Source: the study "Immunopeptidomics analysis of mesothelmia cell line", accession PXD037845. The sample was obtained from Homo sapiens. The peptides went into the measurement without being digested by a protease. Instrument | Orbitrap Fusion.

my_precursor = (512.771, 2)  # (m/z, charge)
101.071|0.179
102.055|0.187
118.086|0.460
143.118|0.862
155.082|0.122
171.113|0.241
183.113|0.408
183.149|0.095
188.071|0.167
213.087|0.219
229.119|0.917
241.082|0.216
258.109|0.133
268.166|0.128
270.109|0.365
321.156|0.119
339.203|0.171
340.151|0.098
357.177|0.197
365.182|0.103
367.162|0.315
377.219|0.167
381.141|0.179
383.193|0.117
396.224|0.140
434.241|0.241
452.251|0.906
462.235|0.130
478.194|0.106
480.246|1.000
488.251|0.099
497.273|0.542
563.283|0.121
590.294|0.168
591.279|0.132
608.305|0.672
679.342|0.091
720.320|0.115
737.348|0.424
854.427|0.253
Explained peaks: 480.246 = internal PDGPL; 229.119 = y2-H2O; 143.118 = a2; 608.305 = internal PDGPLQ; 118.086 = y1; 270.109 = internal PDG; 367.162 = internal PDGP; 854.427 = y8; 171.113 = b2; 357.177 = y3-H2O; 102.055 = E immonium; 101.071 = Q immonium; 339.203 = internal PLQ; 396.224 = internal GPLQ; 268.166 = b3; 383.193 = b4; 365.182 = b4-H2O
Likeliest peptide: AVPDGPLQEV
Confidence: fairly high
Modifications: none | Elemental formula: C45H73N11O16 | Theoretical neutral mass: 1023.5237 Da | Protein: Small subunit processome component 20 homolog (UTP20, O75691) | Residues: 710-719 | Organism: Homo sapiens | Measured neutral mass: 1023.527 Da